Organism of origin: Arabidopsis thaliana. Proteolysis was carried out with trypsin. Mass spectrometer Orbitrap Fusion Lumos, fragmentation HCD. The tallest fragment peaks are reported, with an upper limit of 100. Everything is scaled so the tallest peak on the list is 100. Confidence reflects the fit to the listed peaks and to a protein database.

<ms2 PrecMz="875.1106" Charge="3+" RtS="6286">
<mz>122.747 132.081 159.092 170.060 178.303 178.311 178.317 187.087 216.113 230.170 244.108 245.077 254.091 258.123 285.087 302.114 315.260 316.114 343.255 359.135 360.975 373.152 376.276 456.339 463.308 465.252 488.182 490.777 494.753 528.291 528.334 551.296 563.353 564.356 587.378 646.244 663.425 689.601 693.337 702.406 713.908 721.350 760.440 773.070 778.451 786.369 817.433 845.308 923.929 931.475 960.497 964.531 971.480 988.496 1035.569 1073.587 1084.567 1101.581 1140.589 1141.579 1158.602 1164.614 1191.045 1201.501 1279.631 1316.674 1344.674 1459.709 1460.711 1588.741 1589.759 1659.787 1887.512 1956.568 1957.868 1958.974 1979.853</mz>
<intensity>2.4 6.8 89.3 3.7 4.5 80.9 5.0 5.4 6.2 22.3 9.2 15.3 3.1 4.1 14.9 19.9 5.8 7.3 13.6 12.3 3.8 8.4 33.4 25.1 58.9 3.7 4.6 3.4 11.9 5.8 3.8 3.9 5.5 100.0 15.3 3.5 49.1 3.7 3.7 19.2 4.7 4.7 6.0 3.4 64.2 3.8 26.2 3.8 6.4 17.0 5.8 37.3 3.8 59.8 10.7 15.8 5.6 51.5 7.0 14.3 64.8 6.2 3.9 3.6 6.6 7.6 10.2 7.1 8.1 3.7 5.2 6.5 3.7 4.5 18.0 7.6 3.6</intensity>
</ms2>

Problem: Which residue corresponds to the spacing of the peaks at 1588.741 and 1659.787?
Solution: The peaks are 71.046 apart, matching alanine (A) with residue mass 71.037.

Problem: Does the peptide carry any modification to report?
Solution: Yes, it bears a TMT 6/10/11-plex tag on the N-terminus and a TMT 6/10/11-plex tag on K19.

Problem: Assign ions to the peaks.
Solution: y1 +K(+229.16) = 376.276 | y2 +S = 463.308 | y3 +T = 564.356 | y4 +V = 663.425 | y5 +D = 778.451 | y6 +W = 964.531 | y7 +A = 1035.569 | y8 +E = 1164.614 | y9 +D = 1279.631 | b1 +(+229.16)-L = 343.255 | b2 +L = 456.339 | b3 +M = 587.378 | b4 +D = 702.406 | b5 +D = 817.433 | b6 +N = 931.475 | b7 +G = 988.496 | b8 +L = 1101.581 | b9 +G = 1158.602 | b10 +W = 1344.674 | b11 +D = 1459.709 | b12 +E = 1588.741 | b13 +A = 1659.787 | y5-H2O = 760.440 | b9-H2O = 1140.589 | b9-NH3 = 1141.579 | a1 = 315.260 | a7 = 960.497 | a8 = 1073.587 | internal GW-CO = 216.113 | internal GW = 244.108 | internal DE = 245.077 | internal AW = 258.123 | internal WD = 302.114 | internal DEA = 316.114 | internal GWD = 359.135 | internal AWD = 373.152 | imm(W) = 159.092 | intact tag = 230.170 | b11 isotope = 1460.711

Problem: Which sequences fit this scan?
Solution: (+229.16)-LLMDDNGLGWDEAWDVTSK(+229.16), probability 99%

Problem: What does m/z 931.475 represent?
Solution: You are looking at b6 at m/z 931.475, which corresponds to the first 6 residues (LLMDDN), charge 1+.

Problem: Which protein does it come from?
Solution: Alpha-glucan phosphorylase 2, cytosolic (PHS2, Q9SD76), residues 354 to 372; it is shared, with other genes numbering 2.